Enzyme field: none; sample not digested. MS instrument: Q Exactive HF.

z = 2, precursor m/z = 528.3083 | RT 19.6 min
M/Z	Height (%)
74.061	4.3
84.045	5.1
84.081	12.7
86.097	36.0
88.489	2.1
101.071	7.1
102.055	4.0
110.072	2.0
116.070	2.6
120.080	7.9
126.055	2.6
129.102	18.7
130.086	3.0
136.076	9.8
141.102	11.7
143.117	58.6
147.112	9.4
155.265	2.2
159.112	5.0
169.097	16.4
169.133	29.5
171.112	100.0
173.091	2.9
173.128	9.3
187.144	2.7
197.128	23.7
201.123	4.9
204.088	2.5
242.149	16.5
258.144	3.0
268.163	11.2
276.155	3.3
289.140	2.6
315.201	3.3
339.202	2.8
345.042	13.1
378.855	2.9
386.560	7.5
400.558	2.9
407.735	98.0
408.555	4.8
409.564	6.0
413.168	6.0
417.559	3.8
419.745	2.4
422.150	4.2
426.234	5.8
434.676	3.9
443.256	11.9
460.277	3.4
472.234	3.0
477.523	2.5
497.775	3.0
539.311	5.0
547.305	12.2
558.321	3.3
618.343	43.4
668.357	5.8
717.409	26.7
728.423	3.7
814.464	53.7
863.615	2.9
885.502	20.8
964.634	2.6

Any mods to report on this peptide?
No, nothing to report.

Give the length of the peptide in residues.
A total of 11 residues.

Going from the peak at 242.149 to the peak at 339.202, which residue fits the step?
The distance between the peaks is 97.053, which fits the residue mass of proline (P), 97.053.

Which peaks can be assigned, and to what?
147.112,y1 +K
276.155,y2 +E
460.277,y4 +AL
547.305,y5 +S
618.343,y6 +A
717.409,y7 +V
814.464,y8 +P
407.735,y8^2
885.502,y9 +A
443.256,y9^2
171.112,b2 +AV
242.149,b3 +A
339.202,b4 +P
129.102,y1-18
130.086,y1-17
258.144,y2-18
143.117,a2
141.102,int. AP-28
169.097,int. AP
169.133,int. PV-28
197.128,int. PV
268.163,int. VAP
426.234,int. PVASA
84.045,imm E-18
84.081,imm K-17
86.097,imm L/I
102.055,imm E

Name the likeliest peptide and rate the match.
1. AVAPVASALEK [99%]

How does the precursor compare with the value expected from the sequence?
The calculated m/z comes out at 528.3084, for an error of -0.2 ppm.

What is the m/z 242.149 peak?
m/z 242.149 represents b3, namely the first 3 residues (AVA), charge 1+.

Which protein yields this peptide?
Myc-associated zinc finger protein (MAZ, P56270), residues 172 to 182.